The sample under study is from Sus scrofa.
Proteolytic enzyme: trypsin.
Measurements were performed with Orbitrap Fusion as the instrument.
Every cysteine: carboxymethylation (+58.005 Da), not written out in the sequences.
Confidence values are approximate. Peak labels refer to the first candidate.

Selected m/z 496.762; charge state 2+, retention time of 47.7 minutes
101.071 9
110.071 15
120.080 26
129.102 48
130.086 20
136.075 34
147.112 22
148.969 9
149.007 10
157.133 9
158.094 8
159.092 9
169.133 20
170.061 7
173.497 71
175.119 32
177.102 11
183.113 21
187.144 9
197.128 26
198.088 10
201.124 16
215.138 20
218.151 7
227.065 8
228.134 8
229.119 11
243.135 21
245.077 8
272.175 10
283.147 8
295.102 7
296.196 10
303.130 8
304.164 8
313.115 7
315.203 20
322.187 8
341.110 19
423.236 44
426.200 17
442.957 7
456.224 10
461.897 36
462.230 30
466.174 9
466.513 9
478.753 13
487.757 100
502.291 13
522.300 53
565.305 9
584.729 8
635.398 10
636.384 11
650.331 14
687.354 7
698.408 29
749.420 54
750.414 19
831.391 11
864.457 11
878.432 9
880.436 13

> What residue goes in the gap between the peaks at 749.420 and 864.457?
Observed difference: 115.037. Matching residue: aspartate (D). Residue mass: 115.027.

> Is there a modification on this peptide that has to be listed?
No, there is none to report.

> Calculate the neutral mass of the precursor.
Computed: 991.509 Da. Method: (m/z − 1.00728) × 2.

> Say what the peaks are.
  175.119 y1 +R
  322.187 y2 +F
  423.236 y3 +T
  522.300 y4 +V
  635.398 y5 +L
  749.420 y7 +GG
  864.457 y8 +D
  158.094 y1-17
  227.065 b2-17
  341.110 b4-17
  101.071 a1
  487.757 precursor-18^2+
  228.134 int. GGL
  120.080 F immonium

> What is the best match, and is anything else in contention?
- QDGGLVTFR (99%)

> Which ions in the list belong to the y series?
y1, y2, y3, y4, y5, y7 and y8.